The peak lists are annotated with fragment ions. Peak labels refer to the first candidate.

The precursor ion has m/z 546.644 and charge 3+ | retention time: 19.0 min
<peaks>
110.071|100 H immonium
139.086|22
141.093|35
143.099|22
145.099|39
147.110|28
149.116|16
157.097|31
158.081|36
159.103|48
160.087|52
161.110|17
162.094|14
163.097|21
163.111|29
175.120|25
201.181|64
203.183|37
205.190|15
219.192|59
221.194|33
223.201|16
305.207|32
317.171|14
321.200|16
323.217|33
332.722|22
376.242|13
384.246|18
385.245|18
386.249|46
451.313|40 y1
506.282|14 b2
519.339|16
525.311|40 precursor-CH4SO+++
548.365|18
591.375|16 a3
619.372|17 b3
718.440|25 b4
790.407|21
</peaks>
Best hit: (+304.21)-NSIVHQGM(+15.99)K(+304.21) (95%)
PTMs: an iTRAQ 8-plex tag on the N-terminus, oxidation on M8 and an iTRAQ 8-plex tag on K9; Formula: C56[13C]14H120N20[15N]2O20S; Theoretical neutral mass: 1636.9180 Da; Observed mass: 1636.910 Da

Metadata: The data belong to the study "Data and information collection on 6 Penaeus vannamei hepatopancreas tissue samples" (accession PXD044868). The specimen is from Penaeus vannamei. Sample conditions: material: hepatopancreas; treatment: white spot syndrome virus infection; time: 12 h post infection. The protease here was trypsin. Instrument = Q Exactive HF.